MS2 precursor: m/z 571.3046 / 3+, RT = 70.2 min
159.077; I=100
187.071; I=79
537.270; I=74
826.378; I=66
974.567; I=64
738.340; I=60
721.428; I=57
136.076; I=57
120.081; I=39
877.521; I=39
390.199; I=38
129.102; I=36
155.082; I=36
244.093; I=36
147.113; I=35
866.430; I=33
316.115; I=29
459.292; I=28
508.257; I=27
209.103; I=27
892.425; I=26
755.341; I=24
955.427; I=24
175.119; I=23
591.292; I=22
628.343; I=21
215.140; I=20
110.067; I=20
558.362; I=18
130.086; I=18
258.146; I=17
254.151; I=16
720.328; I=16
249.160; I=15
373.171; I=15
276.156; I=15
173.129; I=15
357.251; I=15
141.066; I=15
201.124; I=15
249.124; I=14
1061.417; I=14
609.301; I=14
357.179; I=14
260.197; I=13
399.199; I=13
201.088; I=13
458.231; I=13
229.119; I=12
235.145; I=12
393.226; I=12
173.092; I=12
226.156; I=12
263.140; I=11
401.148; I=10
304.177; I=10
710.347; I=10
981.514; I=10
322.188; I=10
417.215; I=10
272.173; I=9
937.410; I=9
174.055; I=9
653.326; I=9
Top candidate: HALADTEPGVYVAQLK
Assignment confidence: 99%
Runners-up: none close
Mods: none | Theoretical neutral mass: 1710.8941 Da | Share of listed intensity explained: 39% | Bonds covered: 13 of 15
Annotation: 974.567 [y9] | 738.340 [b7] | 721.428 [y6] | 136.076 [immonium Y] | 877.521 [y8] | 129.102 [y1-H2O] | 147.113 [y1] | 459.292 [y4] | 508.257 [b5] | 209.103 [b2] | 892.425 [b9] | 591.292 [b6-H2O] | 558.362 [y5] | 130.086 [y1-NH3] | 254.151 [int(PGV)] | 720.328 [b7-H2O] | 609.301 [b6] | 260.197 [y2] | 393.226 [b4] | 304.177 [b3-H2O] | 710.347 [a7] | 322.188 [b3] | 417.215 [int(PGVY)]

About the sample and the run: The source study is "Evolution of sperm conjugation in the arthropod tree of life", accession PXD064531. Conditions of this sample: organism: Cuerna striata; material: spermatostyles (pooled from several males); extract: SDS-PAGE gel slice, in-gel tryptic digest; fraction: gel slice 2. The protein sample was treated with trypsin for digestion. What were the spectra measured on? Orbitrap Fusion Lumos.